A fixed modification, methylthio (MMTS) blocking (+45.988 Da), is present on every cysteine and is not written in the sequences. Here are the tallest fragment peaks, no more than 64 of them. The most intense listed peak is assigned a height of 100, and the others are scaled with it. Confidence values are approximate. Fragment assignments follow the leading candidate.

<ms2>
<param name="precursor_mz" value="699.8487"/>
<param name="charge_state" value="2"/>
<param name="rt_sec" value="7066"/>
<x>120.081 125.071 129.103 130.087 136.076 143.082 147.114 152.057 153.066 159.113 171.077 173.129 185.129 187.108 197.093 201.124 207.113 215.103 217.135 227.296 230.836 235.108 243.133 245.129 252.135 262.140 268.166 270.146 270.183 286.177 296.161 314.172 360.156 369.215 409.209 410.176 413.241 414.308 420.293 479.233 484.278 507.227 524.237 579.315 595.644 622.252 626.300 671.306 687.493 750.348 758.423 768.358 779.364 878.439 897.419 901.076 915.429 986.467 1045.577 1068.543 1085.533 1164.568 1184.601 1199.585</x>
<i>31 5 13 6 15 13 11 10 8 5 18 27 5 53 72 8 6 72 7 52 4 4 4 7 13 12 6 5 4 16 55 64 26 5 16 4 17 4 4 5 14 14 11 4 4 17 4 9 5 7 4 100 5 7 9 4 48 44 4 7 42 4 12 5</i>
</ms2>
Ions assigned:
| m/z | ion |
|---|---|
| 120.08 | imm F |
| 129.10 | y1-H2O |
| 130.09 | y1-NH3 |
| 147.11 | y1 |
| 187.11 | a2 |
| 197.09 | b2-H2O |
| 215.10 | b2 |
| 217.14 | FP-CO internal |
| 245.13 | FP internal |
| 262.14 | y2 |
| 270.18 | VVA internal |
| 286.18 | a3 |
| 296.16 | b3-H2O |
| 314.17 | b3 |
| 360.16 | PFD internal |
| 409.21 | y3 |
| 413.24 | b4 |
| 484.28 | b5 |
| 507.23 | FPFD internal |
| 524.24 | y4 |
| 622.25 | PFDFD internal |
| 671.31 | y5 |
| 750.35 | y6-H2O |
| 768.36 | y6 |
| 897.42 | y7-H2O |
| 915.43 | y7 |
| 986.47 | y8 |
| 1085.53 | y9 |
| 1184.60 | y10 |
Interpretation: [+26.0157]-TSVVAFPFDFDK
Assignment confidence: fairly high
Error: -2.8 ppm; Intensity explained: 74%; Cleavages seen: 10 of 11; Neutral mass: 1397.683 Da

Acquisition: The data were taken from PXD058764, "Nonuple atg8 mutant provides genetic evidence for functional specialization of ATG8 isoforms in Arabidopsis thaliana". The analysed material came from Arabidopsis thaliana. Conditions of this sample: strain: Col-0; material: seedlings, 7-day-old; extract: streptavidin pull-down of biotinylated proteins, on-bead trypsin digest. Digestion enzyme: trypsin. The instrument was Orbitrap Exploris 480, and the fragmentation method was HCD.